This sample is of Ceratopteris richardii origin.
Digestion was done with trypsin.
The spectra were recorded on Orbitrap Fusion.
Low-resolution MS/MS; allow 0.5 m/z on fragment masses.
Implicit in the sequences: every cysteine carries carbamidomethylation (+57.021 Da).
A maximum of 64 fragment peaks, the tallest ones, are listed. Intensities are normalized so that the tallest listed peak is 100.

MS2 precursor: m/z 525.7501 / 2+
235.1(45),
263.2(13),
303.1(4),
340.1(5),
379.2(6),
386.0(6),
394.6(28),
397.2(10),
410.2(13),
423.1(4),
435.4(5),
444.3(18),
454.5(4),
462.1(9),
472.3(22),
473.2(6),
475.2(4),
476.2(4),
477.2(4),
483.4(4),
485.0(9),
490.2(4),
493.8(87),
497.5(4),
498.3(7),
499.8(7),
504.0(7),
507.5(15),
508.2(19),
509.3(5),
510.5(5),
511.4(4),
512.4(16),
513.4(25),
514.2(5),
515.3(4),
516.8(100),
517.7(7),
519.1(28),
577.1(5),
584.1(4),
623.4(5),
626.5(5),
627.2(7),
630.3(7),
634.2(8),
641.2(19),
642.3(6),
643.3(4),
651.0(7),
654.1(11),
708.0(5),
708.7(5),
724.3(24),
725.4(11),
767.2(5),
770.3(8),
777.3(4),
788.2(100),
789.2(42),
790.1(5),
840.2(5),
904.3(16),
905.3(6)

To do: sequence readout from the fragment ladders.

The precursor's neutral mass is 1049.486 Da, given m/z 525.7501 and charge 2+.

Series: y; read from: C-terminus; start: water plus a proton (19.018):
y? 397.2: +378.2 = residues not identified by this step
y? 512.4: +115.2 = D
y? 641.2: +128.8 = E
y? 788.2: +147.0 = possibly F, or M(+15.99)
The whole peptide (MH+) lies 262.3 above the last y ion, matching a gap that fits D + F, or D + M(+15.99), or M + M, or V + Y (order open)

b series read N-terminus first; origin at a proton (1.007):
b2 263.2: +262.2 = a gap that fits D + F, or D + M(+15.99), or M + M, or V + Y (order open)
b3 410.2: +147.0 = possibly F, or M(+15.99)
b5 654.1: +243.9 = a gap that fits D + E, or F + P, or L/I + M, or M(+15.99) + P (order open)
b6 767.2: +113.1 = L/I
b7 904.3: +137.1 = H
From the last b ion to the whole peptide (MH+, less water): 128.2 = K/Q

Combined: (262.2 Da)(147.0 Da)EDLH(K/Q). These steps give only the mass of each gap. I and L are not distinguished.

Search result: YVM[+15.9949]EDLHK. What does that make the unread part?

YV accounts for the 262.2 gap (calc. 262.132).
M[+15.9949] accounts for the 147.0 gap (calc. 147.035).
The peptide's calculated mass is 1049.485 Da.

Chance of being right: 0.99
Matched peaks: 397.2 [y3]; 512.4 [y4]; 641.2 [y5]; 788.2 [y6]; 394.6 [y6²⁺]; 444.3 [y7²⁺]; 263.2 [b2]; 410.2 [b3]; 654.1 [b5]; 767.2 [b6]; 904.3 [b7]; 379.2 [y3-H2O]; 770.3 [y6-H2O]; 235.1 [a2]; 516.8 [p-H2O²⁺]; 642.3 [y5 isotope]; 789.2 [y6 isotope]; 905.3 [b7 isotope]